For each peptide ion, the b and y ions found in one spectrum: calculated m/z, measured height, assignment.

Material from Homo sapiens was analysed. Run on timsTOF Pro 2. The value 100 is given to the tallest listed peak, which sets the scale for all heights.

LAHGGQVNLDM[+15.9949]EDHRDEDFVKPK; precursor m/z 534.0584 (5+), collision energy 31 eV
322.187 45 b3
372.261 43 y3
379.209 24 b4
436.230 48 b5
564.289 35 b6
635.831 100 y10²⁺
663.357 56 b7
693.344 57 y11²⁺
777.400 41 b8
888.896 55 y14²⁺

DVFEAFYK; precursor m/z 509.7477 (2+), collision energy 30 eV
310.176 38 y2
457.245 36 y3
528.282 100 y4
657.324 69 y5
804.393 47 y6

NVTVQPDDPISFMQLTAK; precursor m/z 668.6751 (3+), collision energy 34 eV
315.166 52 b3
414.235 51 b4
432.282 42 y4
542.293 61 b5
560.340 67 y5
568.313 59 y10²⁺
691.381 40 y6
731.866 74 y13²⁺
754.373 22 b7
838.449 35 y7
869.400 44 b8
925.481 100 y8
966.453 38 b9
1038.565 16 y9
1135.618 53 y10
1250.645 28 y11
1462.725 19 y13

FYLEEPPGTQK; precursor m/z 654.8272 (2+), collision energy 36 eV
311.139 54 b2
530.293 56 y5
553.266 29 b4
627.346 100 y6
756.389 20 y7
885.431 43 y8
998.515 43 y9
1034.483 44 b9

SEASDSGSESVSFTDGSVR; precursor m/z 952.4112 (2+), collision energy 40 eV
533.268 100 y5
577.210 79 b6
634.231 72 b7
634.315 79 y6
781.384 58 y7
850.306 64 b9
868.416 58 y8
937.338 56 b10
967.484 35 y9
1036.406 65 b11
1054.516 45 y10
1327.612 34 y13